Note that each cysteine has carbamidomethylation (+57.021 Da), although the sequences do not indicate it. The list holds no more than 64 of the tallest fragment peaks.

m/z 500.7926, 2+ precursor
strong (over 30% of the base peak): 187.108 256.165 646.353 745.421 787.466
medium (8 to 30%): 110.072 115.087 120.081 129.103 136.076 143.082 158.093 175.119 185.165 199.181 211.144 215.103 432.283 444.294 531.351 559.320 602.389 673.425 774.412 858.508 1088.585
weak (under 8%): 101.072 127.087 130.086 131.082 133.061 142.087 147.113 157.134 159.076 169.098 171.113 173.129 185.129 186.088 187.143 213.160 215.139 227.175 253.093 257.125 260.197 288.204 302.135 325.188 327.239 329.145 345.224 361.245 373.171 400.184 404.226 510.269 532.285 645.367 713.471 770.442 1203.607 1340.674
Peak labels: y1+ +R (175.119), y3+ +AV (345.224), y4+ +V (444.294), y5+ +D (559.320), y6+ +S (646.353), y7+ +V (745.421), y8+ +L (858.508), b2+ +AA (143.082), b3+ +L (256.165), y1-NH3+ (158.093), a2+ (115.087), int. AL-CO (157.134), int. VS-H2O (169.098), int. VA (171.113), int. AL (185.129), int. LV-CO (185.165), int. VS (187.108), int. LV (213.160), int. DV (215.103), int. VSD (302.135), int. SDVA (373.171)
Proposed sequence: AALVSDVAVR (confidence 99%)
Mods: none | Elemental formula: C43H77N13O14 | Theoretical neutral mass: 999.5713 Da | Precursor mass error: -0.6 ppm | Matched intensity: 59% | Bonds covered: 7 of 9 | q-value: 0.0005 | Protein match: NUP-1 protein, putative (28H13.465, Q586V1) | Protein's organism: Trypanosoma brucei | Order not shown by the fragments: A8-V9

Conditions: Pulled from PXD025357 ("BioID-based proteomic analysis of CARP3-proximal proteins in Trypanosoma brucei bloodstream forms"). Source organism: Trypanosoma brucei. BioID streptavidin enrichment; short SDS-PAGE single band, reduction, alkylation, in-gel trypsin digest; nanoLC C18 108 min gradient on Q Exactive, positive mode, top-12 data-dependent HCD. Sample details: material: cells; time: bloodstream form. The digestion used trypsin. The mass spectrometer was Q Exactive. Where isotope peaks gave a fragment's charge, it was converted to its singly charged m/z.